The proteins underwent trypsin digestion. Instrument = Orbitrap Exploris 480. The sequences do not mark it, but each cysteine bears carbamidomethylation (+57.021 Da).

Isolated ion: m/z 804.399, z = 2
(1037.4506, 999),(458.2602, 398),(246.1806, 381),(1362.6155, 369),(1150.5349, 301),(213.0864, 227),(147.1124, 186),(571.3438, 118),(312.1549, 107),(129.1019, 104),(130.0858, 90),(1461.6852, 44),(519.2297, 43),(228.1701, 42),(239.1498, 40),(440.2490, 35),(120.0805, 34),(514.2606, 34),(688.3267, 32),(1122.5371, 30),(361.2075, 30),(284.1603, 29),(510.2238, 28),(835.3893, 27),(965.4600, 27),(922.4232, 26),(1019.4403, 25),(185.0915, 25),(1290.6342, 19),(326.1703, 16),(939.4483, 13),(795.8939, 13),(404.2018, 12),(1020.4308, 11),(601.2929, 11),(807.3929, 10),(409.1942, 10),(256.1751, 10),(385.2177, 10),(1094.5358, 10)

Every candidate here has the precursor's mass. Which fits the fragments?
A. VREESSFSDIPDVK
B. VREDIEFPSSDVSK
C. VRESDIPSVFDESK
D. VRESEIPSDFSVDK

Answer A: VREESSFSDIPDVK. The number of matched b and y ions is 18 for A, 4 for B, 4 for C and 6 for D.

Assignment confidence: near certain
Marked peaks: 147.1124 -> y1, 246.1806 -> y2, 361.2075 -> y3, 458.2602 -> y4, 571.3438 -> y5, 1094.5358 -> y10, 256.1751 -> b2, 385.2177 -> b3, 514.2606 -> b4, 601.2929 -> b5, 688.3267 -> b6, 835.3893 -> b7, 922.4232 -> b8, 1037.4506 -> b9, 519.2297 -> b9²⁺, 1150.5349 -> b10, 1362.6155 -> b12, 1461.6852 -> b13, 129.1019 -> y1-H2O, 130.0858 -> y1-NH3, 228.1701 -> y2-H2O, 440.2490 -> y4-H2O, 239.1498 -> b2-NH3, 409.1942 -> b7-H2O²⁺, 1019.4403 -> b9-H2O, 1020.4308 -> b9-NH3, 510.2238 -> b9-H2O²⁺, 807.3929 -> a7, 1122.5371 -> a10, 185.0915 -> int(PD-CO), 213.0864 -> int(PD), 312.1549 -> int(PDV), 326.1703 -> int(DIP), 120.0805 -> immonium F